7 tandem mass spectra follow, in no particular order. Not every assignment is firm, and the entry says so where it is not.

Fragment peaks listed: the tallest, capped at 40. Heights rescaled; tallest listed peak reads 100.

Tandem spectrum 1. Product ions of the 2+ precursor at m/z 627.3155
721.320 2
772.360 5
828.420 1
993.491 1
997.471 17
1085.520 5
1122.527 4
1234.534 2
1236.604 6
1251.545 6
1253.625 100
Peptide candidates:
* KQPQPYHNEL | 90%
Formula: C56H84N16O17
Calculated mass: 1252.6200 Da
Bond coverage: 4 of 9
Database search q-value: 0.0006
Taxon: Mus musculus
Interpreted peaks:
772.360	y6
993.491	b8
997.471	y8
1122.527	b9
1253.625	precursor

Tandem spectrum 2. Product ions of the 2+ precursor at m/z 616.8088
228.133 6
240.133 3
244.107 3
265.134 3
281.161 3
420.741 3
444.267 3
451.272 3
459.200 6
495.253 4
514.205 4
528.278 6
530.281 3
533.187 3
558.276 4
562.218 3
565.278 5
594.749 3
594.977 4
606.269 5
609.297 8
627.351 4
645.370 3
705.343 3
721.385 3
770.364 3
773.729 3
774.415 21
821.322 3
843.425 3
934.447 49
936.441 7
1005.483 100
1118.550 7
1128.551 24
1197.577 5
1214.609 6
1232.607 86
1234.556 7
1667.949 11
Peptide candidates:
* NLAC[+57.0215]FVFAYK | 99%
Formula: C59H85N13O14S
Calculated mass: 1231.6060 Da
Bond coverage: 5 of 9
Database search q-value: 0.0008
Taxon: Mus musculus
Interpreted peaks:
228.133	b2
281.161	b3-H2O
459.200	b4
528.278	y4
606.269	b5
627.351	y5
705.343	b6
774.415	y6
934.447	y7
1005.483	y8
1232.607	precursor

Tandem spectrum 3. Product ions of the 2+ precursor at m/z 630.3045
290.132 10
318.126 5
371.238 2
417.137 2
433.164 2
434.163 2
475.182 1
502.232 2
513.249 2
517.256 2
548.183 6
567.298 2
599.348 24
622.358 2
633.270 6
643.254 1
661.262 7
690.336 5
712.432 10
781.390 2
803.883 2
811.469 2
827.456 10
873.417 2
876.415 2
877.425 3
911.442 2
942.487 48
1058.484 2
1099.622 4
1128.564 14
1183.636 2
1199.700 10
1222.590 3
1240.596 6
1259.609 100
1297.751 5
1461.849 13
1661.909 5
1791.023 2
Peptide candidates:
* MWDDLPEVVR | 99%
Formula: C56H86N14O17S
Calculated mass: 1258.6016 Da
Bond coverage: 5 of 9
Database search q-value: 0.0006
Taxon: Mus musculus
Interpreted peaks:
290.132	a2
318.126	b2
417.137	WDD internal
548.183	b4
599.348	y5
633.270	a5
643.254	b5-H2O
661.262	b5
712.432	y6
827.456	y7
942.487	y8
1128.564	y9
1259.609	precursor

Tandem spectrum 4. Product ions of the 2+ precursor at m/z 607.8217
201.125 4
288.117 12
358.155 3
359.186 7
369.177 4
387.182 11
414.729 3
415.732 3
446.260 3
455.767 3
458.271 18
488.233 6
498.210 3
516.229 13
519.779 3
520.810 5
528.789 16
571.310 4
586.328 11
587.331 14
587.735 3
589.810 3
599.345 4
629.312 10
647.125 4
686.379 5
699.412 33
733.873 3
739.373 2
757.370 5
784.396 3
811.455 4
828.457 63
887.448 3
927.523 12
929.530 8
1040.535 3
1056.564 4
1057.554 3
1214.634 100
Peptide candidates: not identified

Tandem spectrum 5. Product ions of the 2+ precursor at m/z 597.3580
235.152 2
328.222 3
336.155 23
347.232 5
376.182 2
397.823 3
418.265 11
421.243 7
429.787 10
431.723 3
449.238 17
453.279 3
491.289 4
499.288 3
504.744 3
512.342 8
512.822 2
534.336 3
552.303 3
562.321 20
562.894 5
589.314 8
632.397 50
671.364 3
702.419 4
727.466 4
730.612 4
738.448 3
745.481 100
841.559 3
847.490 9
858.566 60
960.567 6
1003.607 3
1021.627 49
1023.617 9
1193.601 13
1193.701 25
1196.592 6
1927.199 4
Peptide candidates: no confident match

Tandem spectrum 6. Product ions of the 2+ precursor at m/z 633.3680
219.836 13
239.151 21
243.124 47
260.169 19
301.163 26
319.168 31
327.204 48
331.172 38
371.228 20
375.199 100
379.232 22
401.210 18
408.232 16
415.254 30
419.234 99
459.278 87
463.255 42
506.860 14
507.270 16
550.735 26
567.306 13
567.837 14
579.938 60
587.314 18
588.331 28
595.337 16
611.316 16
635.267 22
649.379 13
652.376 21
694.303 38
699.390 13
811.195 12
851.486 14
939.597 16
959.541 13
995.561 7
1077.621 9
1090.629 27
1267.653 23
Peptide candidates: unassigned

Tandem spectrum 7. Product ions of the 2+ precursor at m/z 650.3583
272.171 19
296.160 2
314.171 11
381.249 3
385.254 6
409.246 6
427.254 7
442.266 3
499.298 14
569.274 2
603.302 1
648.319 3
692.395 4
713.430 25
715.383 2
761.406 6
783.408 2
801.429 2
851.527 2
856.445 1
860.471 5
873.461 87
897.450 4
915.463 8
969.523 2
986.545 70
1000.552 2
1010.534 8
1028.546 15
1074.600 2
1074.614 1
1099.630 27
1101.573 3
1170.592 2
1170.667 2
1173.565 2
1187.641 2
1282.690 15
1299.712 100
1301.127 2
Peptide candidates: unassigned

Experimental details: Species: Mus musculus. Proteins were proteolysed with trypsin. Instrument = timsTOF Pro. Note that fragments of known charge are reported as if singly charged.